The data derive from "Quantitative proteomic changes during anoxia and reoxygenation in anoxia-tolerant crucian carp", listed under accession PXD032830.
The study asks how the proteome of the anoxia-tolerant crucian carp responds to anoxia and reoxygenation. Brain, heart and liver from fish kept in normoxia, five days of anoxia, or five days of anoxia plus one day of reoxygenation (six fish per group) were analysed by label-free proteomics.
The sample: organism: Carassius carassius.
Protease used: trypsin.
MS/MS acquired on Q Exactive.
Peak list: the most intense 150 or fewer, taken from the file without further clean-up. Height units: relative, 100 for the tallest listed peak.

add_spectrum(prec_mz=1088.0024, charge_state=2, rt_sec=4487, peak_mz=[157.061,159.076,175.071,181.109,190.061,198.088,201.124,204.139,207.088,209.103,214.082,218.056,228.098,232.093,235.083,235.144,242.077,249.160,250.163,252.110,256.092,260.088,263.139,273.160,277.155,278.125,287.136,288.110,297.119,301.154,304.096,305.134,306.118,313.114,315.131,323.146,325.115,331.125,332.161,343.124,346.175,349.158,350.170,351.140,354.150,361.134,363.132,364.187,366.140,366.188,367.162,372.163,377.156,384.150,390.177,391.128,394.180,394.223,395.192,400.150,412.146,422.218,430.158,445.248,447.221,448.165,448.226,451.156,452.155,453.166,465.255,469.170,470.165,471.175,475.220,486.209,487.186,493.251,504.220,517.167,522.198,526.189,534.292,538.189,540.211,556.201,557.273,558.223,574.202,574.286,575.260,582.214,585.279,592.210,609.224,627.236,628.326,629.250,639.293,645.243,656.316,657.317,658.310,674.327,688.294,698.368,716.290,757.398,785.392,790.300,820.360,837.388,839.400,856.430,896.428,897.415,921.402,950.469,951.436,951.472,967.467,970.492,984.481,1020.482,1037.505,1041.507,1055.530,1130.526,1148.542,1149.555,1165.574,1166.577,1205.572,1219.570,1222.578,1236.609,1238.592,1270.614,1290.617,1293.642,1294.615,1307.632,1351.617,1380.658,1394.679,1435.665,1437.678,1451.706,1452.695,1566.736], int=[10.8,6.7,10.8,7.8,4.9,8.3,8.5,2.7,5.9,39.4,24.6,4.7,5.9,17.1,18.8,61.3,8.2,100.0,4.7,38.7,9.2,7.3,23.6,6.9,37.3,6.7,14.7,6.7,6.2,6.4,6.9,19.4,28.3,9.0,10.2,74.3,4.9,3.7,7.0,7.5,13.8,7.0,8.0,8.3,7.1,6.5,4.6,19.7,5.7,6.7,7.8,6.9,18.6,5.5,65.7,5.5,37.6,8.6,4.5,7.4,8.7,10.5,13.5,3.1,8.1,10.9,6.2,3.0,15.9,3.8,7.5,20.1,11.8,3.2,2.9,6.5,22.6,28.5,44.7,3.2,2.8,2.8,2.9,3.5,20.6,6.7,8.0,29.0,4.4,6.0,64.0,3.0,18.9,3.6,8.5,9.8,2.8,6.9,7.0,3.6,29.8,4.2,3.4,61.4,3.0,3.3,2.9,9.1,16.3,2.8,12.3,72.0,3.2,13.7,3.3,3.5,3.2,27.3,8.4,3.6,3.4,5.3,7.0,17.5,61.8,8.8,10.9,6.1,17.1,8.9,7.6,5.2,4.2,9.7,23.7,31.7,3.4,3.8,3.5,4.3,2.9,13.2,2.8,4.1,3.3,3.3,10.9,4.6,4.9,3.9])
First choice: YISSGTDGSAAQSLYVANHAY (99%)
Formula: C95H139N25O34
Calculated monoisotopic mass: 2173.9916 Da
Intensity explained: 55%
Bond coverage: 13 of 20
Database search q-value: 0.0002
Ion assignments:
249.160 → a2
323.146 → int ANH
837.388 → y7
390.177 → y3
575.260 → y5
1037.505 → y9
674.327 → y6
235.144 → int YV-CO
504.220 → y4
209.103 → int HA
252.110 → int NH
277.155 → b2
1236.609 → y11
950.469 → y8
214.082 → int SSG-H2O
263.139 → int YV
364.187 → b3
1020.482 → y9-NH3
1148.542 → y10-NH3
232.093 → int SSG
287.136 → int AQS
346.175 → b3-H2O
1307.632 → y12
820.360 → y7-NH3
157.061 → int SS-H2O
175.071 → int SS
1219.570 → y11-NH3
1149.555 → y10-NH3 iso1
201.124 → int IS
242.077 → int DGS-H2O
181.109 → int HA-CO
1165.574 → y10
260.088 → int DGS
159.076 → int GT
361.134 → int SGTD
486.209 → y4-H2O
574.286 → y10-H2O++
1166.577 → y10 iso1
250.163 → a2 iso1
331.125 → int GTDG
951.472 → y8 iso1
1290.617 → y12-NH3
897.415 → y18-H2O++
1394.679 → y13
921.402 → b10-H2O